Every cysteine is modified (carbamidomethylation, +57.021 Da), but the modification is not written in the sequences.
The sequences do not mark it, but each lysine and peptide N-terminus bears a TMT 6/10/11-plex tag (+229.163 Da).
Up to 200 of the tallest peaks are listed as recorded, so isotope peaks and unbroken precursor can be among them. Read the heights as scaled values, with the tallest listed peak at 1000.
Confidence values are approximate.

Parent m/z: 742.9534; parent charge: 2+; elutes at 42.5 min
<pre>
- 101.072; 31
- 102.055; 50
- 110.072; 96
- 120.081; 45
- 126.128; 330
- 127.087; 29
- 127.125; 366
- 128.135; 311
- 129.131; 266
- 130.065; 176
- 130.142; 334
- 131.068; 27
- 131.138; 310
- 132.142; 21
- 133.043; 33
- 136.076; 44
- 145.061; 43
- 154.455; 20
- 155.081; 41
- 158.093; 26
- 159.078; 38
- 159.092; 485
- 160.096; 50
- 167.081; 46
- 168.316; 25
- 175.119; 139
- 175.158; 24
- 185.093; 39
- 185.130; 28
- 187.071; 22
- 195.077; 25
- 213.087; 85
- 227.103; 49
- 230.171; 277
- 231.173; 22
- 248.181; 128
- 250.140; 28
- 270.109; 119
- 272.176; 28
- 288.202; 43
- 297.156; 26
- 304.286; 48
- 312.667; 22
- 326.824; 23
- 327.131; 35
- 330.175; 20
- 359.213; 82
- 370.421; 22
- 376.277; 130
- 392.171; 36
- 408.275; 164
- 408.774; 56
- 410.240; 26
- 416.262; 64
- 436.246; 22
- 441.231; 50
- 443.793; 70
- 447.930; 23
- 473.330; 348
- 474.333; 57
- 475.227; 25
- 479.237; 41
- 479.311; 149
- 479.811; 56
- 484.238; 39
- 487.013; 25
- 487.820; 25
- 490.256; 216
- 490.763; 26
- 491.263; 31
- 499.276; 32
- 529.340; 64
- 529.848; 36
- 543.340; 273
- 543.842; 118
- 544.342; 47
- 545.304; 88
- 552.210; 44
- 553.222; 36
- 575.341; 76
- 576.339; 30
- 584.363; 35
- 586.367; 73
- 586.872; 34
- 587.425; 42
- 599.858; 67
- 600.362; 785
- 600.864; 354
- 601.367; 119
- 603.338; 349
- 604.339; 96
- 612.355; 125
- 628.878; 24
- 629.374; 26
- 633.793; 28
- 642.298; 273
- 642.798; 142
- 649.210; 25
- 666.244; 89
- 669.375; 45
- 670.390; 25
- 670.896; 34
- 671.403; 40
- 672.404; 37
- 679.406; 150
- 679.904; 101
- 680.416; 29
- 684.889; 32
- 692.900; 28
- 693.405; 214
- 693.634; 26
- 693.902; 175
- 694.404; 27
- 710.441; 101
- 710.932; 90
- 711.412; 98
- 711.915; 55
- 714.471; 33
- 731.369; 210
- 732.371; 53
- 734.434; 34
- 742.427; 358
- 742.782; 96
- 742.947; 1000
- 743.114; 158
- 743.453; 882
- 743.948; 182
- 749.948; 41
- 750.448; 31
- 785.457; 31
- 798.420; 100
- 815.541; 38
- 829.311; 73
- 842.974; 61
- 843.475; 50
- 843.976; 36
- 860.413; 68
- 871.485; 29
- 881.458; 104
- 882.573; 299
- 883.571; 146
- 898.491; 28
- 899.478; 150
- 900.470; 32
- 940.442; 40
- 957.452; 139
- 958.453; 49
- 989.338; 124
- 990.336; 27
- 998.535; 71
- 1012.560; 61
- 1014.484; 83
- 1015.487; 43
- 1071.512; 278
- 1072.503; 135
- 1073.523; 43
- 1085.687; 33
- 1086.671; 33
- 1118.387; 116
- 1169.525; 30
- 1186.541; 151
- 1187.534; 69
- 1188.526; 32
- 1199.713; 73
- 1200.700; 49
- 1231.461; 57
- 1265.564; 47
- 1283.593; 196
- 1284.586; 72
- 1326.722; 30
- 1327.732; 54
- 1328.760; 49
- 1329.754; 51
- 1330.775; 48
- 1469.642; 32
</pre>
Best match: EMIPAQLPK, probability 99%
Elemental formula: C62[13C]8H119N13[15N]2O17S | Error: +5.7 ppm | Share of listed intensity explained: 36% | Backbone bonds with an ion: 7 of 8 | Organism: Rattus norvegicus | Precursor neutral mass: 1483.892 Da | Order not shown by the fragments: P4-A5
Assignments:
ion	m/z
immonium Q	101.072
immonium E	102.055
reporter ion	126.128
reporter ion	127.125
reporter ion	128.135
reporter ion	129.131
reporter ion	130.142
reporter ion	131.138
reporter ion isotope	132.142
tag ion	230.171
tag ion isotope	231.173
b1	359.213
y1	376.277
y2	473.330
y2 isotope	474.333
b2	490.256
b2 isotope	491.263
a3	575.341
a3 isotope	576.339
b3	603.338
b3 isotope	604.339
y4	714.471
precursor-NH3++	734.434
precursor++	742.947
precursor++ isotope	743.453
a6	871.485
y6	882.573
y6 isotope	883.571
b6	899.478
b7	1012.560
Likely also present: DGPLGETVLECYNCGCR, 3+, precursor 743.67. Ions: y1 175.119, y3 392.171, b4 612.355, y5 666.244, b5 669.375, b6 798.420, y6 829.311, y7 989.338, b8 998.535, y8 1118.387, y9 1231.461

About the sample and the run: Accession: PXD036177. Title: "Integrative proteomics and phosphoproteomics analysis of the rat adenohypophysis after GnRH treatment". The material is from Rattus norvegicus. enzyme=trypsin. Instrument = Q Exactive HF; fragmentation = HCD.